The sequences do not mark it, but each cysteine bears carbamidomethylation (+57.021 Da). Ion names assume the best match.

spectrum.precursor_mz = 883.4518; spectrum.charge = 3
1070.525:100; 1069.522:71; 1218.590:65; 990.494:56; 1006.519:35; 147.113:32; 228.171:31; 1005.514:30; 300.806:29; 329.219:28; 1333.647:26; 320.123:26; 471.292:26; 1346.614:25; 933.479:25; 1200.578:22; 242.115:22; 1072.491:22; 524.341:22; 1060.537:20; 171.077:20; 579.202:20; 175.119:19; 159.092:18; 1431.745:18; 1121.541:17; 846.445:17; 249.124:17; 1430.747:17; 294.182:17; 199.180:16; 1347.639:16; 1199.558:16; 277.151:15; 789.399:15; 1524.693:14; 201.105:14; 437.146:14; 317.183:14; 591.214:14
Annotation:
y1+ 147.113
b2+ 228.171
b3+ 329.219
internal PTLIV 524.341
y7+ 846.445
y8+ 933.479
y9+ 990.494
y10+ 1121.541
y11-H2O+ 1200.578
y11+ 1218.590
b13+ 1430.747
b13+ M+1 1431.745
Suggested sequence: VKTPTLIVYGDQDPMGSSSFQHLK
Assignment confidence: strong
Could also be: none
Modified residues: none
Elemental formula: C118H186N30O37S
Bond coverage: 8 of 23
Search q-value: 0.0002
Measured neutral mass: 2647.334 Da

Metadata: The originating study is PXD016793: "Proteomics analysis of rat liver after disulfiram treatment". The specimen is from Rattus norvegicus. Recorded for this sample: strain: Sprague-Dawley; material: liver; treatment: disulfiram; dose: 100 mg/kg body weight; medium: standard diet; time: 12 weeks. The protease here was trypsin. Measured on Q Exactive (HCD).